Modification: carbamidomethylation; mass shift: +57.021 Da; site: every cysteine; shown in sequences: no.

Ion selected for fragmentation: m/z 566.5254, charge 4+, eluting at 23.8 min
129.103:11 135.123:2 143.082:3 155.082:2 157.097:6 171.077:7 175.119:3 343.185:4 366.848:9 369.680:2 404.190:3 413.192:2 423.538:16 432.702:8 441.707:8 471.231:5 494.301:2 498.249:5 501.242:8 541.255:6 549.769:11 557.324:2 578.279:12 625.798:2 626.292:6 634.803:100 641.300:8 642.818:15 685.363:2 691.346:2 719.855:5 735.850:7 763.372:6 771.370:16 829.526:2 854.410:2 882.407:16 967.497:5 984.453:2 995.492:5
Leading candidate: GARGEP[Oxidation]GPSGLP[Oxidation]GPP[Oxidation]GERGGP[Oxidation]GSR
Reliability: 40%
Other candidates: n/a
Neutral mass: 2262.072 Da
Marked peaks: 634.803: y(13)++ | 423.538: y(13)+++ | 882.407: b(10) | 578.279: y(12)++ | 549.769: y(11)++ | 366.848: y(11)+++ | 441.707: b(10)++ | 432.702: b(10)-H2O++ | 501.242: y(10)++ | 641.300: b(7) | 171.077: P[Oxidation]G internal | 626.292: y(13)-NH3++ | 763.372: y(16)++ | 541.255: y(11)-NH3++ | 498.249: b(11)++ | 719.855: y(15)++ | 995.492: b(11) | 967.497: a(11) | 471.231: b(5) | 175.119: y(1) | 143.082: P[Oxidation]G-CO internal | 404.190: b(9)-H2O++ | 369.680: b(8)++ | 625.798: y(13)-H2O++ | 854.410: a(10) | 691.346: y(14)++ | 413.192: b(9)++ | 984.453: y(10)-NH3 | 155.082: GP internal

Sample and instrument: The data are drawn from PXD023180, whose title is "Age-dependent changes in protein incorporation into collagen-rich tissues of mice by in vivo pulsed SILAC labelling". Biological source: Mus musculus. Recorded for this sample: treatment: pulsed SILAC heavy lysine diet. Enzymatic digestion was performed using trypsin. MS2 fragmentation method: HCD.